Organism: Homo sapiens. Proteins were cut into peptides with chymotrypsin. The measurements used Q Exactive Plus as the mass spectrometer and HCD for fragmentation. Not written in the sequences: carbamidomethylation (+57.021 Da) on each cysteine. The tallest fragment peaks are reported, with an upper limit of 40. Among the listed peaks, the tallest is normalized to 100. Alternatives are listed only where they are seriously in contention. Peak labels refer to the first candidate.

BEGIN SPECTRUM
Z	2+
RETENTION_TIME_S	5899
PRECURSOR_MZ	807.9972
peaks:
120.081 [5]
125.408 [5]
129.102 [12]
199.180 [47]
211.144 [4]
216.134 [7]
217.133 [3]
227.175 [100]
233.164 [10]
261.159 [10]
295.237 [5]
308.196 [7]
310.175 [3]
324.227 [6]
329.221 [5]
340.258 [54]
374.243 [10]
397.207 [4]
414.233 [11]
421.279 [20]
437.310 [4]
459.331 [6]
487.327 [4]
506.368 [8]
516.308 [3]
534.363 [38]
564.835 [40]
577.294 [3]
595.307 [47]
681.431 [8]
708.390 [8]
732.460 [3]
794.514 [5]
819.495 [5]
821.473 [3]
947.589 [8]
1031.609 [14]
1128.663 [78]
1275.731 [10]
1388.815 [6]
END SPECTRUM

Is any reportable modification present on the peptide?
No modification to report.

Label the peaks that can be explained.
[(310.175, "y2"), (397.207, "y3"), (595.307, "y5"), (708.390, "y6"), (821.473, "y7"), (1031.609, "y9"), (516.308, "y9²⁺"), (1128.663, "y10"), (564.835, "y10²⁺"), (1275.731, "y11"), (1388.815, "y12"), (227.175, "b2"), (340.258, "b3"), (487.327, "b4"), (681.431, "b6"), (794.514, "b7"), (577.294, "y5-H2O"), (199.180, "a2"), (459.331, "a4"), (211.144, "int. PL"), (216.134, "int. SK"), (233.164, "int. LF-CO"), (261.159, "int. LF"), (308.196, "int. PPL"), (324.227, "int. PLL"), (374.243, "int. ILF"), (414.233, "int. PTSK"), (421.279, "int. PPLL"), (437.310, "int. PLLI"), (534.363, "int. PPLLI"), (120.081, "F immonium")]

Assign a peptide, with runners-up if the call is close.
IILFPPLLIPTSKY [confident]

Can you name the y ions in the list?
y2, y3, y5, y6, y7, y9, y10, y11 and y12.

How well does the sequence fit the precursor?
The expected m/z is 807.9971, making the error +0.1 ppm.

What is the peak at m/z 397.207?
m/z 397.207 is y3: the last 3 residues (SKY), charge 1+.

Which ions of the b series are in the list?
b2, b3, b4, b6 and b7.